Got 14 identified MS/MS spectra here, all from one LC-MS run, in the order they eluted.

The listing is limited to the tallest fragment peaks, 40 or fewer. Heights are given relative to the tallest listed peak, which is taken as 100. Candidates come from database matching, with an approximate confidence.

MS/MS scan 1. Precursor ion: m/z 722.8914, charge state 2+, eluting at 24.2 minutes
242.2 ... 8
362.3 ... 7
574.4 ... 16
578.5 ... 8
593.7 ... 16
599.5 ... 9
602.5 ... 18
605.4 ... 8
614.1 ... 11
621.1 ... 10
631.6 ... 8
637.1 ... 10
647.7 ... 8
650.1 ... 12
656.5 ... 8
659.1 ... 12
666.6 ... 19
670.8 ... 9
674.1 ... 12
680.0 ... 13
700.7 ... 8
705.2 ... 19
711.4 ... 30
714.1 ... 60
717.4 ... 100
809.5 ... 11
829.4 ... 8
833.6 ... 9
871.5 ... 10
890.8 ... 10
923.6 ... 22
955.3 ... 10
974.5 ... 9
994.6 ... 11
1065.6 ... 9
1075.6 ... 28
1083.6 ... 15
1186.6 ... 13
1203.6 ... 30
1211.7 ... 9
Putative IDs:
1) LKQTQQGSPDKSK | 99%
Explained peaks:
  242.2 b2
  362.3 y3
  574.4 y5
  602.5 y11^2
  650.1 b12^2
  666.6 y12^2
  714.1 precursor-H2O^2
  829.4 y8-NH3
  871.5 b8
  974.5 y9
  1065.6 b10-H2O
  1075.6 y10
  1083.6 b10
  1186.6 y11-NH3
  1203.6 y11
  1211.7 b11

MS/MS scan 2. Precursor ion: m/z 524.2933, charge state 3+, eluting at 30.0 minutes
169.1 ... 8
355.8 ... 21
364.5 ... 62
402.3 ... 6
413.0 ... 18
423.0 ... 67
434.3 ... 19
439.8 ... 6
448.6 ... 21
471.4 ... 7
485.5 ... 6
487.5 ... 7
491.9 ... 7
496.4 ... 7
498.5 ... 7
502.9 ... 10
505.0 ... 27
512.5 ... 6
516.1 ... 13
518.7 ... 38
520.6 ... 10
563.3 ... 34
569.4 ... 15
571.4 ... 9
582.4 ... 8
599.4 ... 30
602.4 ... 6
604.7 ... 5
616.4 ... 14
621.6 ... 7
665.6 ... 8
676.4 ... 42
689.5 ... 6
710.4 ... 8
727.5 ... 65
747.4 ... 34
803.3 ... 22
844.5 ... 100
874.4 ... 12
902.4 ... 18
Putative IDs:
1) RKEGQKPALEASTR | 99%
Explained peaks:
  364.5 b6^2
  413.0 b7^2
  423.0 y8^2
  434.3 y4
  448.6 b8^2
  471.4 b4
  505.0 b9^2
  518.7 precursor-H2O^3
  563.3 y5
  569.4 b10^2
  571.4 a5
  582.4 b5-NH3
  599.4 b5
  676.4 y6
  710.4 b6-NH3
  727.5 b6
  747.4 y7
  844.5 y8

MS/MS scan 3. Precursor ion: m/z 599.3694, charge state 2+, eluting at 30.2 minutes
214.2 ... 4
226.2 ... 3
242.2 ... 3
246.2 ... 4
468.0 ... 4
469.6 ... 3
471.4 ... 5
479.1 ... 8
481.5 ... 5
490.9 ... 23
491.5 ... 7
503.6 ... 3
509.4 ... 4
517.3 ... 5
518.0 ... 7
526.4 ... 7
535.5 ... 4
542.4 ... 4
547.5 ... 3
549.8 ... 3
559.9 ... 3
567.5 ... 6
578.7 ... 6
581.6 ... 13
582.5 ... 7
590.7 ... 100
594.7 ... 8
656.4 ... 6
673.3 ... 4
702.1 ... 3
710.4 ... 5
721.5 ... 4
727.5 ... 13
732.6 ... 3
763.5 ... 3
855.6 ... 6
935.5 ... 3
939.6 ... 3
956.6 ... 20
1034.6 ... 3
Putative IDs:
1) QLTKANAPKVK | 99%
Explained peaks:
  214.2 a2
  242.2 b2
  246.2 y2
  535.5 y10^2
  590.7 precursor-H2O^2
  727.5 y7 or b7
  855.6 y8
  935.5 b9-NH3
  939.6 y9-NH3
  956.6 y9
  1034.6 b10-NH3

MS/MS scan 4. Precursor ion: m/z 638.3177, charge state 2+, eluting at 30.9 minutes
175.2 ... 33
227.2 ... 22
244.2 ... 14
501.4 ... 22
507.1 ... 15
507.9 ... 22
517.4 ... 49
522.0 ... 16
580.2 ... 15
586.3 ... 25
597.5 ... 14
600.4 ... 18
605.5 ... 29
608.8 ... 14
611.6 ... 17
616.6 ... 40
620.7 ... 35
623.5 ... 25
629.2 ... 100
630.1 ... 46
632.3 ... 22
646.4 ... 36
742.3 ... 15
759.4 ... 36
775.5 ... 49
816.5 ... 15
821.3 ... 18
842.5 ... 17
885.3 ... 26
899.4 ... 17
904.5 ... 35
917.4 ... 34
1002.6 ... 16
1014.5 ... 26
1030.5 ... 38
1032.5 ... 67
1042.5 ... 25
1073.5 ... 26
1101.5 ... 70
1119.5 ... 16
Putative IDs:
1) SRQEEEGTLAR | 99%
Explained peaks:
  175.2 y1
  227.2 b2-NH3
  244.2 b2
  501.4 b4
  507.9 y9-H2O^2
  517.4 y5
  629.2 precursor-H2O^2
  646.4 y6
  742.3 b6-NH3
  759.4 b6
  775.5 y7
  816.5 b7
  899.4 b8-H2O
  904.5 y8
  917.4 b8
  1002.6 a9
  1014.5 y9-H2O
  1030.5 b9
  1032.5 y9
  1073.5 a10
  1101.5 b10

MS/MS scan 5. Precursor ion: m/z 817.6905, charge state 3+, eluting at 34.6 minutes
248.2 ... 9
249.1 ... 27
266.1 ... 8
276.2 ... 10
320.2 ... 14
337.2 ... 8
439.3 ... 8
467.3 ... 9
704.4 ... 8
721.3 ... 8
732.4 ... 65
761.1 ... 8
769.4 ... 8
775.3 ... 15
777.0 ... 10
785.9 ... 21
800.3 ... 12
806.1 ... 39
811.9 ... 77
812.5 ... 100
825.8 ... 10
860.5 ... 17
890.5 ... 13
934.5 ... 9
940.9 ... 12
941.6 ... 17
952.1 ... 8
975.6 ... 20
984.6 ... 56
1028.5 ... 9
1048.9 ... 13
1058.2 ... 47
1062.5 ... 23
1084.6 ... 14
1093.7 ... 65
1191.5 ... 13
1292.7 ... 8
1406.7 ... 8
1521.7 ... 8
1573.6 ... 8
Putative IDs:
1) QHAFSTEEDNTESDKPTEETR | 99%
Explained peaks:
  248.2 b2-H2O
  249.1 b2-NH3
  266.1 b2
  276.2 y2
  320.2 b3-NH3
  337.2 b3
  732.4 y6
  775.3 y20^3
  811.9 precursor-H2O^3
  825.8 y14^2
  860.5 y7
  890.5 y15^2
  940.9 y16^2
  975.6 y8 or y17-H2O^2
  984.6 y17^2
  1028.5 b9-NH3
  1048.9 y18-H2O^2
  1058.2 y18^2
  1062.5 y9
  1084.6 y19-H2O^2
  1093.7 y19^2
  1191.5 y10
  1292.7 y11
  1406.7 y12
  1521.7 y13
  1573.6 b14-H2O

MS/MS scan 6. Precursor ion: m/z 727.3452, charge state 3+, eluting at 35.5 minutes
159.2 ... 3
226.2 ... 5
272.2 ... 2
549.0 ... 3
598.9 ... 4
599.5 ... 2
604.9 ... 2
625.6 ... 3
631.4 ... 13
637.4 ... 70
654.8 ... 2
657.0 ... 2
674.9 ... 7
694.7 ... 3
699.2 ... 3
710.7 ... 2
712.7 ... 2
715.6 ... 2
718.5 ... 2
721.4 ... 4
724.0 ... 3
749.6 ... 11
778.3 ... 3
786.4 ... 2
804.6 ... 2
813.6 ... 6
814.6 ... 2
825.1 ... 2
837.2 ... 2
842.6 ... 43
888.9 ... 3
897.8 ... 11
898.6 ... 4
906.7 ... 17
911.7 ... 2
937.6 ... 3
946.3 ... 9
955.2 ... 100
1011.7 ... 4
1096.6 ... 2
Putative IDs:
1) SALPQGEGQTDESEYKERR | 90%
Explained peaks:
  159.2 b2
  272.2 b3
  549.0 y8^2
  631.4 y16-NH3^3 or y16-H2O^3
  637.4 y16^3
  657.0 y10^2
  674.9 y17^3
  749.6 y12^2
  842.6 y14^2
  897.8 y15-H2O^2 or y15-NH3^2
  906.7 y15^2
  946.3 y16-H2O^2 or y16-NH3^2
  955.2 y16^2
  1011.7 y17^2
  1096.6 y8

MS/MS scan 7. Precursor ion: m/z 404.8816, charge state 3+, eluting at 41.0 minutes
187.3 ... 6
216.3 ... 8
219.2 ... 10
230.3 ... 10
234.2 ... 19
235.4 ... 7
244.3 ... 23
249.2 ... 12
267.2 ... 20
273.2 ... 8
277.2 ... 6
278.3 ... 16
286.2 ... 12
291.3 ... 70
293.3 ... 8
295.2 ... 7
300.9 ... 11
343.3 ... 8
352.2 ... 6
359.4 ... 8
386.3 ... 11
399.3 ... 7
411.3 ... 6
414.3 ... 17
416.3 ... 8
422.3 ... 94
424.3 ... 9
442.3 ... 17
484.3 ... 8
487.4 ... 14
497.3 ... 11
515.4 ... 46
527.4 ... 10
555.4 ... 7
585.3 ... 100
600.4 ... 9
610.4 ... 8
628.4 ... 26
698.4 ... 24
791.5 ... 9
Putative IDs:
1) TKEGVLYMGSK | 99%
Explained peaks:
  216.3 y2-H2O
  230.3 b2
  234.2 y2
  249.2 b5-H2O^2
  273.2 y3-H2O
  291.3 y3
  293.3 y5^2
  359.4 b3
  416.3 b4
  422.3 y4
  497.3 b5-H2O
  515.4 b5
  585.3 y5
  610.4 b6-H2O
  628.4 b6
  698.4 y6
  791.5 b7

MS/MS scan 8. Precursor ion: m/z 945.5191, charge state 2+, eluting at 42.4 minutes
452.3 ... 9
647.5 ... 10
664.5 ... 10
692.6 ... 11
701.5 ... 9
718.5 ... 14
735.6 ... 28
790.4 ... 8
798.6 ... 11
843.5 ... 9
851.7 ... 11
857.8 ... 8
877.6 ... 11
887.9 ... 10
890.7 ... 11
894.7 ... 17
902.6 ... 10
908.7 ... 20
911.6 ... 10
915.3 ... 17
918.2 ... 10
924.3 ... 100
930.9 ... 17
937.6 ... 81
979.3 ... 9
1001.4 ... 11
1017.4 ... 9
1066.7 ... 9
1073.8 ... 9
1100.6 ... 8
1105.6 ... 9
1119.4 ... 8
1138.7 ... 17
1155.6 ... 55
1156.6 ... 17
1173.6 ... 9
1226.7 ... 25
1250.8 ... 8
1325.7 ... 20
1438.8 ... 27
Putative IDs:
1) TGHRIVAPPGGRSNITSLG | 90%
Explained peaks:
  452.3 b4
  647.5 b6-NH3
  664.5 b6
  718.5 b7-NH3
  735.6 b7
  851.7 b17^2
  911.6 b9-H2O
  1155.6 y12
  1156.6 y12 isotope
  1226.7 y13
  1325.7 y14
  1438.8 y15

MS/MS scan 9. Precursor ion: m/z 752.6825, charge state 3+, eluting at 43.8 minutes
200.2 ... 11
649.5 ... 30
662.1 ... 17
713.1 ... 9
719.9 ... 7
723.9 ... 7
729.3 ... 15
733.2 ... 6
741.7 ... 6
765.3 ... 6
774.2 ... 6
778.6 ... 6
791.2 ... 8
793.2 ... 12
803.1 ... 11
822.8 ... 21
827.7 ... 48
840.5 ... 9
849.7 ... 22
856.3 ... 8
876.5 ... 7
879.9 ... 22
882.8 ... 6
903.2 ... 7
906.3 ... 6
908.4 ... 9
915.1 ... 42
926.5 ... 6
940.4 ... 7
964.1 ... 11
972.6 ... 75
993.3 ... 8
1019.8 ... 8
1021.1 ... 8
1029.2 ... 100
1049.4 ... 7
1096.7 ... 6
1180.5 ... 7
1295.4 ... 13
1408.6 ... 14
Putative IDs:
1) AKIDMNSNNGC(+57.02)MRDPTLYR | 90%
Explained peaks:
  200.2 b2
  649.5 y5
  729.3 y18^3
  840.5 y14-H2O^2
  849.7 y14^2
  856.3 b8-H2O
  915.1 y15^2
  972.6 y16^2
  1029.2 y17^2

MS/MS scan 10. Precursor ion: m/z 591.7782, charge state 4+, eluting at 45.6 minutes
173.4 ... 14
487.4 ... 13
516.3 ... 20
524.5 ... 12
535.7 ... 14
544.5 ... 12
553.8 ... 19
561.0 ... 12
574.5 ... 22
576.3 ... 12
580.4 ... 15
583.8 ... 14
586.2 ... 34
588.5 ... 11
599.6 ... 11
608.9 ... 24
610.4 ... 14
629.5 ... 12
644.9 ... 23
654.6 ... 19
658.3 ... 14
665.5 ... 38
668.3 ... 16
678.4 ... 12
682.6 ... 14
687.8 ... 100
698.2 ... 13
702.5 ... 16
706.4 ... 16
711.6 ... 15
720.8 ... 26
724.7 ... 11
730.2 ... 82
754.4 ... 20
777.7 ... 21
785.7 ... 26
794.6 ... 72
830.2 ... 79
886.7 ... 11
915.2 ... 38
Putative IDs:
1) NC(+57.02)TC(+57.02)GLAEELEQEKKSSQPR | 99%
Explained peaks:
  487.4 y4
  544.5 y9^2
  553.8 y14^3
  574.5 y5
  576.3 b5-NH3
  608.9 y10^2
  665.5 y11^2
  678.4 a6
  702.5 y6
  706.4 b6
  730.2 y12^2
  785.7 y13-H2O^2
  794.6 y13^2
  830.2 y14^2
  886.7 y15^2
  915.2 y16^2

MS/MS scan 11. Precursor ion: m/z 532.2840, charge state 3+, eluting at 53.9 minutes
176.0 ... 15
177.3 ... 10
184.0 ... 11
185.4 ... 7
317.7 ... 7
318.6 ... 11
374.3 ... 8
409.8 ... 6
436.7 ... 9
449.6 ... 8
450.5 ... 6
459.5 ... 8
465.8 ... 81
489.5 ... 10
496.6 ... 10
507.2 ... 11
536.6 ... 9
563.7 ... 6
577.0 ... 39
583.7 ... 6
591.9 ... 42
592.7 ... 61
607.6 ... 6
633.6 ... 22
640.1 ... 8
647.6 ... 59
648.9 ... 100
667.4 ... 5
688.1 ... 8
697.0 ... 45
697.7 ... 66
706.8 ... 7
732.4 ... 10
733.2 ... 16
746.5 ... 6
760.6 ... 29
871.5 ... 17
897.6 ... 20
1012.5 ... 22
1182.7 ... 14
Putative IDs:
1) MAPLGIDHLASSINR | 99%
Explained peaks:
  185.4 b2-H2O
  449.6 y8^2
  489.5 y4
  507.2 y9^2
  563.7 y10^2
  591.9 y11^2
  647.6 y6
  688.1 y13-H2O^2
  697.0 y13^2
  732.4 y14^2
  760.6 y7
  897.6 y8
  1012.5 y9
  1182.7 y11

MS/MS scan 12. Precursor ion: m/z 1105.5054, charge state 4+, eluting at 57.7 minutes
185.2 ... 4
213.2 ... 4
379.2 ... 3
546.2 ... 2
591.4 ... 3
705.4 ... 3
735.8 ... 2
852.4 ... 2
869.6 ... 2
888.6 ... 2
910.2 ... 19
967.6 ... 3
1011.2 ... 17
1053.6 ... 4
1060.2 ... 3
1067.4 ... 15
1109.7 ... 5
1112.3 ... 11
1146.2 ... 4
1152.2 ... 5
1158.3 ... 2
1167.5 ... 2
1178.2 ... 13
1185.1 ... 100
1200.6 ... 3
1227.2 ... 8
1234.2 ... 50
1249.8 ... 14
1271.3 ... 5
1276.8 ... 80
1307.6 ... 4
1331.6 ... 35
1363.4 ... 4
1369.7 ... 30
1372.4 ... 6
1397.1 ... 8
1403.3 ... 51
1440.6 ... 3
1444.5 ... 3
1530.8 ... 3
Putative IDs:
1) VLTNYMFPQQPRSDEDFQSDSDSFNPTLWEEQRQQR | 90%
Explained peaks:
  185.2 a2
  213.2 b2
  591.4 b5
  705.4 b6-NH3
  852.4 b7-NH3
  869.6 b7
  910.2 y14^2
  967.6 y15^2
  1011.2 y16^2
  1112.3 y18^2
  1178.2 y29-H2O^3
  1227.2 y30-H2O^3
  1249.8 y20^2
  1276.8 y31^3
  1331.6 y32^3
  1369.7 y33^3
  1397.1 y34-H2O^3
  1403.3 y34^3

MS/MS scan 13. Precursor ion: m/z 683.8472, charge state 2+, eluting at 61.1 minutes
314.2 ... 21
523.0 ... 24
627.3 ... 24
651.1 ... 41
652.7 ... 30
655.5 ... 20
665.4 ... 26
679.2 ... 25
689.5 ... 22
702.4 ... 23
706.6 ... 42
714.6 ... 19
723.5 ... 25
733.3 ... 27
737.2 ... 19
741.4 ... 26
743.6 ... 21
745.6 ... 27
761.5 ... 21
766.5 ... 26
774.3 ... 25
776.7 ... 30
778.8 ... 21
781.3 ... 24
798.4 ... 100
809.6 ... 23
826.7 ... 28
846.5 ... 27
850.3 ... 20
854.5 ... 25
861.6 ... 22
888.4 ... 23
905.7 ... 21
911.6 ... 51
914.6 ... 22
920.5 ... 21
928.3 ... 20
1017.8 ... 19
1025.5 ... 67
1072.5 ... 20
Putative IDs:
1) GGGGLNLGNFFASR | 90%
Explained peaks:
  314.2 a5
  627.3 y5
  655.5 y13^2
  741.4 y6
  798.4 y7
  911.6 y8
  1025.5 y9

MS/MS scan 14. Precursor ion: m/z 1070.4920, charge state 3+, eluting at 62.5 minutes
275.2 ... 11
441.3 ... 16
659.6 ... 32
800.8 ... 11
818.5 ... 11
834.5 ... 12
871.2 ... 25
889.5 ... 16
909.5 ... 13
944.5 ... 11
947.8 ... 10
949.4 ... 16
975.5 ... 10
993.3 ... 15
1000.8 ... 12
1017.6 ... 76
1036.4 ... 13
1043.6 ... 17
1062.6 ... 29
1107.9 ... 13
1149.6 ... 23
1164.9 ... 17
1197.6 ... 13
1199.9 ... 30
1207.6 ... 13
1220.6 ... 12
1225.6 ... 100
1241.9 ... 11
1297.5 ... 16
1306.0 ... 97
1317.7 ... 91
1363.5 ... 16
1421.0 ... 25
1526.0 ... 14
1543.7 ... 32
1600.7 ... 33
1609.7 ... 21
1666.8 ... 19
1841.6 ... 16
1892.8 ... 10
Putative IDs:
1) KSDLFQDDLYPDTAGPEPAMEAEEWVAGK | 90%
Explained peaks:
  275.2 y3
  659.6 y12^2
  800.8 y15^2
  818.5 y7
  889.5 y8
  944.5 y18^2
  949.4 b8
  993.3 y19^2
  1062.6 b9
  1149.6 y10
  1197.6 a10
  1207.6 b10-H2O
  1220.6 y11
  1225.6 b10
  1317.7 y12
  1543.7 y14
  1600.7 y15
  1609.7 b14
  1666.8 b15
  1892.8 b17

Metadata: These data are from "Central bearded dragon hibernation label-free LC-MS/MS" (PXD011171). The material is from Pogona vitticeps. Proteins were digested with trypsin. Analysis was carried out on Orbitrap Fusion Lumos. Expect fragment mass errors of up to 0.5 m/z.